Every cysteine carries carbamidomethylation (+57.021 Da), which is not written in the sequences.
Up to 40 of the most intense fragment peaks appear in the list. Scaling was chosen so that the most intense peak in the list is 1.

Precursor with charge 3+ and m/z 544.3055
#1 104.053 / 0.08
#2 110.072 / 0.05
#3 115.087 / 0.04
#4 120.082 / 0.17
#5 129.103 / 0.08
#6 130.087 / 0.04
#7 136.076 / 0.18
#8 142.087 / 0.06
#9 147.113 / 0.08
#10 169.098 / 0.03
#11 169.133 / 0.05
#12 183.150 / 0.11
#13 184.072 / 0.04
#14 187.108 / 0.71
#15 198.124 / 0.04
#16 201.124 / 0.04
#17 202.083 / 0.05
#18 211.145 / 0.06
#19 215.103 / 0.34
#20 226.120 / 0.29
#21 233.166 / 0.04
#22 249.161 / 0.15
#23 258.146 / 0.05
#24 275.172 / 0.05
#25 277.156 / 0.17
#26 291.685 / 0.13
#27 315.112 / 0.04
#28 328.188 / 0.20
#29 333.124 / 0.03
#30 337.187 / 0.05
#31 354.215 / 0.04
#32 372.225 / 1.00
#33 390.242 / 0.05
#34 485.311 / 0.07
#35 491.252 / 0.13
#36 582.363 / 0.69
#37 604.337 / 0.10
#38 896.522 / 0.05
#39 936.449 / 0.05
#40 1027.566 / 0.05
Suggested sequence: DVLYLMNSIPLPQK
How sure: 0.99
Modifications: none; Elemental formula: C75H123N17O21S; Theoretical neutral mass: 1629.8800 Da; Mass error: +9.0 ppm; Share of listed intensity explained: 91%; Source protein: Intermembrane lipid transfer protein VPS13C (VPS13C, Q709C8); Taxon: Homo sapiens; Order taken from the database: D1-V2, N7-S8
Marked peaks:
- 147.113: y(1)
- 275.172: y(2)
- 372.225: y(3)
- 485.311: y(4)
- 582.363: y(5)
- 291.685: y(5) 2+
- 896.522: y(8)
- 1027.566: y(9)
- 215.103: b(2)
- 328.188: b(3)
- 491.252: b(4)
- 604.337: b(5)
- 936.449: b(8)
- 129.103: y(1)-H2O
- 130.087: y(1)-NH3
- 258.146: y(2)-NH3
- 354.215: y(3)-H2O
- 187.108: a(2)
- 183.150: internal IP-CO
- 184.072: internal NS-H2O
- 198.124: internal PQ-CO
- 201.124: internal SI
- 202.083: internal NS
- 211.145: internal IP
- 226.120: internal PQ
- 249.161: internal LY-CO
- 277.156: internal LY
- 315.112: internal MNS-H2O
- 333.124: internal MNS
- 390.242: internal LYL
- 104.053: M immonium
- 136.076: Y immonium

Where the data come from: Origin (species): Homo sapiens. Enzyme: trypsin. Note that fragmentation was by HCD.